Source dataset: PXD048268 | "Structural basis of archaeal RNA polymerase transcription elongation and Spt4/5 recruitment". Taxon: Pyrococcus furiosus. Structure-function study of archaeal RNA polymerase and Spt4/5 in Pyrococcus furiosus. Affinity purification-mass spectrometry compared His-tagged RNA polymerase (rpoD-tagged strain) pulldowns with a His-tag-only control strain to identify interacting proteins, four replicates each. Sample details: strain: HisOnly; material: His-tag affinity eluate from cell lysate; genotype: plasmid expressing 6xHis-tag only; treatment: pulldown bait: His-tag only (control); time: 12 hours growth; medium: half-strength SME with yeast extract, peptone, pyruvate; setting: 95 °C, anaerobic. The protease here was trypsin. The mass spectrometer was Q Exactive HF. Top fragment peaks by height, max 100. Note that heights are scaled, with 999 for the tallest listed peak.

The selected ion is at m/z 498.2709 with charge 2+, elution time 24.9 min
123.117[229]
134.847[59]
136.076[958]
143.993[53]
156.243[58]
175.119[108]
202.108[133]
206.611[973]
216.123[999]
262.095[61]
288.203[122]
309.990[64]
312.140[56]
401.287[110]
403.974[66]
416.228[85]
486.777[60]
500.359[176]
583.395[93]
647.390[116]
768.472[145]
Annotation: 175.119 = y1+, 288.203 = y2+, 401.287 = y3+, 500.359 = y4+, 647.390 = y5+, 583.395 = y5-CH4SO+, 768.472 = y7-CH4SO+, 136.076 = imm. Y
Proposed peptide: YGQM[Oxidation]VILR
Estimated confidence: firm
Chemical formula: C44H74N12O12S
Calculated monoisotopic mass: 994.5270 Da
Mass error: +0.3 ppm
Explained intensity: 39%
Bond coverage: 5 of 7
Protein's organism: Pyrococcus furiosus
Neutral mass: 994.527 Da
Residues whose order the peaks leave open: Y1-Q3